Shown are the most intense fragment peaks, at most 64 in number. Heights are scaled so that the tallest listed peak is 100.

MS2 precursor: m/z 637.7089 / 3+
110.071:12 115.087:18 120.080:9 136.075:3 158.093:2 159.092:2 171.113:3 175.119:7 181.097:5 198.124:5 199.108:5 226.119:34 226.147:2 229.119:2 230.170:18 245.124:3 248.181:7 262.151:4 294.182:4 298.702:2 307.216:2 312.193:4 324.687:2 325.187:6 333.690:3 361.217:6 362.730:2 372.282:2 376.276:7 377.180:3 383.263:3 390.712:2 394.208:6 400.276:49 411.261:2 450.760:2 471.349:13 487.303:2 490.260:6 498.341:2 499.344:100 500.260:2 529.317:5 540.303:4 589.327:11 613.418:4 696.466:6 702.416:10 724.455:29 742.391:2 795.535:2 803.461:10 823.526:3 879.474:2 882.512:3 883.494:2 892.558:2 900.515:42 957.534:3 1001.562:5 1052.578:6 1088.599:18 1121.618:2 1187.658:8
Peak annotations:
175.12 y1
262.15 y2
361.22 y3
490.26 y4
589.33 y5
702.42 y6
803.46 y7
900.52 y8
450.76 y8²⁺
1001.56 y9
1088.60 y10
1187.66 y11
400.28 b1
499.34 b2
298.70 b3²⁺
724.46 b4
362.73 b4²⁺
823.53 b5
158.09 y1-NH3
245.12 y2-NH3
882.51 y8-H2O
883.49 y8-NH3
372.28 a1
471.35 a2
171.11 internal-TP-CO
181.10 internal-TP-H2O
198.12 internal-PQ-CO
199.11 internal-TP
226.12 internal-PQ
229.12 internal-VE
294.18 internal-PTL-H2O
312.19 internal-PTL
325.19 internal-VPQ
411.26 internal-PTLV
540.30 internal-PTLVE
230.17 intact tag
Peptide candidates:
#1 (tmt)-K(ac)VPQVSTPTLVEVSR: 0.90
Intensity explained: 78%; Cleavages seen: 14 of 14; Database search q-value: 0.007

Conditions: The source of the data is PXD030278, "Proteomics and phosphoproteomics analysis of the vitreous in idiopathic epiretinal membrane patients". Organism(s): Homo sapiens. Experimental condition: material: vitreous humor. The digesting enzyme was trypsin. MS instrument: Orbitrap Exploris 480 | fragmentation: HCD.